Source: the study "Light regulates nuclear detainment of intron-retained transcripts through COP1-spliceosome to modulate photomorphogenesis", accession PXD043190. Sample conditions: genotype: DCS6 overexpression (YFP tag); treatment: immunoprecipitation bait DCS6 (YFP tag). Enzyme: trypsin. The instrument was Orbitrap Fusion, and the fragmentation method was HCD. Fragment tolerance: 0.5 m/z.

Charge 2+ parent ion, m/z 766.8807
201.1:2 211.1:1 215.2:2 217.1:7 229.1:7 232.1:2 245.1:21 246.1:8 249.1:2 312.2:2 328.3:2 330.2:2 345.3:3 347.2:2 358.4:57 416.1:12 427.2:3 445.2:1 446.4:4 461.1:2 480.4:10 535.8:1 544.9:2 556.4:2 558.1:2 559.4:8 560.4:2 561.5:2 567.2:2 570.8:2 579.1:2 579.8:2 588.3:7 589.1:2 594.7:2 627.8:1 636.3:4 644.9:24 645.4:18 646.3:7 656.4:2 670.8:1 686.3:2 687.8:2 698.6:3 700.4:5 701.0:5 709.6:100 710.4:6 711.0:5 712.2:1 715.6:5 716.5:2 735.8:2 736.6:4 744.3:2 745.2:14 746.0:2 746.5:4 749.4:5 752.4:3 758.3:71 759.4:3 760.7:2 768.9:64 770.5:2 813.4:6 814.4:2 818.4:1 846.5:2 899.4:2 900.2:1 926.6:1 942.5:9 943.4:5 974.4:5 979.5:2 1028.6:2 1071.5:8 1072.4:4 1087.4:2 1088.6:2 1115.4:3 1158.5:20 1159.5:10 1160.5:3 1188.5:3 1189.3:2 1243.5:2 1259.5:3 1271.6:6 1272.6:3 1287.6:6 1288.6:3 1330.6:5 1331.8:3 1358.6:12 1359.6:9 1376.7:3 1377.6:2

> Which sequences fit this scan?
* DELSEEDRLTVAR (very strong)

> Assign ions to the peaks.
mz,ion
345.3,y(3)
446.4,y(4)
559.4,y(5)
715.6,y(6)
358.4,y(6) 2+
416.1,y(7) 2+
480.4,y(8) 2+
588.3,y(10) 2+
644.9,y(11) 2+
709.6,y(12) 2+
245.1,b(2)
974.4,b(8)
1188.5,b(10)
1287.6,b(11)
1358.6,b(12)
229.1,y(2)-NH3
813.4,y(7)-NH3
942.5,y(8)-NH3
1071.5,y(9)-NH3
1158.5,y(10)-NH3
1271.6,y(11)-NH3
427.2,b(4)-H2O
217.1,a(2)
1330.6,a(12)
758.3,precursor-H2O 2+
560.4,y(5) iso1
716.5,y(6) iso1
814.4,y(7)-NH3 iso1
943.4,y(8)-NH3 iso1
1072.4,y(9)-NH3 iso1
1159.5,y(10)-NH3 iso1
1272.6,y(11)-NH3 iso1
1359.6,b(12) iso1

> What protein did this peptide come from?
ATP synthase subunit beta, chloroplastic (atpB, P19366), residues 411 to 423.

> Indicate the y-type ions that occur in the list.
y3, y4, y5, y6, y7, y8, y10, y11 and y12.